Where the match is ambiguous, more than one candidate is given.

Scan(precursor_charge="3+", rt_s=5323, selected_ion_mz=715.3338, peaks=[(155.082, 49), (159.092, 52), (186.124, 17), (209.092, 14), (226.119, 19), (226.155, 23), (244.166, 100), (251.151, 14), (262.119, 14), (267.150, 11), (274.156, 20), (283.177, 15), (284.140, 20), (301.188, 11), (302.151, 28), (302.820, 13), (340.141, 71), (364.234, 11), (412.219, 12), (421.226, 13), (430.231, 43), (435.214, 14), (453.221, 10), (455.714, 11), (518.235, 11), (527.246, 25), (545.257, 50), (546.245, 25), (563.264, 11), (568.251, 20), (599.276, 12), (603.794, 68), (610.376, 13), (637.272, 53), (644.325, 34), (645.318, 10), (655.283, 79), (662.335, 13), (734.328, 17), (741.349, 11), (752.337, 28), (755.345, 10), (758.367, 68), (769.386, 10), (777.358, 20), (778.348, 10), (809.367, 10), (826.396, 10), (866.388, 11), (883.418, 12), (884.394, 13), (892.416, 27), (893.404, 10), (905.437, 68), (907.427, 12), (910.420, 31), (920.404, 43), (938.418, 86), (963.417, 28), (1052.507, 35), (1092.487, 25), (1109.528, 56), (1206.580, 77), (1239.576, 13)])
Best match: HW[+15.9949]LDSPWPGFFNVDGEPK, 0.65; else H[+15.9949]WLDSPWPGFFNVDGEPK, 0.10
Same sequence; the site is what is uncertain.
Fragment annotation (best match): 244.166 y2; 430.231 y4; 545.257 y5; 644.325 y6; 758.367 y7; 905.437 y8; 1052.507 y9; 1109.528 y10; 1206.580 y11; 603.794 y11(2+); 340.141 b2; 453.221 b3; 568.251 b4; 655.283 b5; 752.337 b6; 938.418 b7; 518.235 b8(2+); 1092.487 b9; 226.155 y2-H2O; 412.219 y4-H2O; 527.246 y5-H2O; 741.349 y7-NH3; 435.214 b3-H2O; 637.272 b5-H2O; 734.328 b6-H2O; 920.404 b7-H2O; 910.420 a7; 155.082 int. PG; 262.119 int. FN; 284.140 int. PW; 302.151 int. PGF; 563.264 int. PGFFN; 662.335 int. PGFFNV; 159.092 immonium W

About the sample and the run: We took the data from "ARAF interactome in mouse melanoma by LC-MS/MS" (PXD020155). Species sampled: Mus musculus. Conditions of this sample: strain: NRAS-mutated mouse melanoma cells; material: cultured melanoma cells; medium: HAM F-12 with 10% fetal bovine serum; extract: anti-ARAF immunoprecipitation, on-bead tryptic digest. enzyme=trypsin. MS instrument: Q Exactive HF-X | fragmentation: HCD.